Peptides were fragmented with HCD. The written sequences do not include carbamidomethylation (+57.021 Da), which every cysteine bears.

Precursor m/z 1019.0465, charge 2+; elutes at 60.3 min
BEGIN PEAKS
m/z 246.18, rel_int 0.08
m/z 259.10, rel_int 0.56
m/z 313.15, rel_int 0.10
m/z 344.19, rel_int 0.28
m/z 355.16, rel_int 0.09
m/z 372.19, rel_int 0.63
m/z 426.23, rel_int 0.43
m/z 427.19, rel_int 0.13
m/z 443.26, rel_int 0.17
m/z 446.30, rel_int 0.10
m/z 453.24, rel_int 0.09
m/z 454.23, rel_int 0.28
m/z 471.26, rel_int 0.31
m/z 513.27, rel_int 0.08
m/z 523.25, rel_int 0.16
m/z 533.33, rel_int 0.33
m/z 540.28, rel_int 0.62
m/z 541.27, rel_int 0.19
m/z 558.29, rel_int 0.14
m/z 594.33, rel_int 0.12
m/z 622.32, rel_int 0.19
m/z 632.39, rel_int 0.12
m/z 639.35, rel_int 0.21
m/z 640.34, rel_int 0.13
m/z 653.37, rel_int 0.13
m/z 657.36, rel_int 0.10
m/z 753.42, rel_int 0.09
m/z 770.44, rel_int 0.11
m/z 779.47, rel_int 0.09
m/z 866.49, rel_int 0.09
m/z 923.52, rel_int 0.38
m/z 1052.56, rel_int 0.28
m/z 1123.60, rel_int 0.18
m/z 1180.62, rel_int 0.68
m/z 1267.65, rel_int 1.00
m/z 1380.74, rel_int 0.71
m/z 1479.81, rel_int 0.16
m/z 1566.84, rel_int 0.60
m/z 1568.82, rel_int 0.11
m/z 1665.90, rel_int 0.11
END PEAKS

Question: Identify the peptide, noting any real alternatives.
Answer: SGNLVSVLSGAEGSFVSSLVK (99%)

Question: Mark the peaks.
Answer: {"1267.65": "y13", "1380.74": "y14", "1180.62": "y12", "372.19": "b4", "540.28": "b6-H2O", "1566.84": "y16", "259.10": "b3", "923.52": "y9", "533.33": "y5", "471.26": "b5", "344.19": "a4", "454.23": "b5-NH3", "1052.56": "y10", "639.35": "b7-H2O", "1123.60": "y11", "443.26": "a5", "1479.81": "y15", "558.29": "b6", "640.34": "b7-NH3", "632.39": "y6", "770.44": "b8", "1665.90": "y17", "446.30": "y4", "657.36": "b7", "453.24": "b5-H2O", "866.49": "y8", "753.42": "b8-NH3", "779.47": "y7", "355.16": "b4-NH3", "246.18": "y2"}

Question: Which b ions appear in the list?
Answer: b3, b4, b5, b6, b7 and b8.

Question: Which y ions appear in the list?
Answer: y2, y4, y5, y6, y7, y8, y9, y10, y11, y12, y13, y14, y15, y16 and y17.

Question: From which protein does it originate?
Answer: Regenerating islet-derived protein 3-alpha (REG3A, Q06141), residues 73 to 93.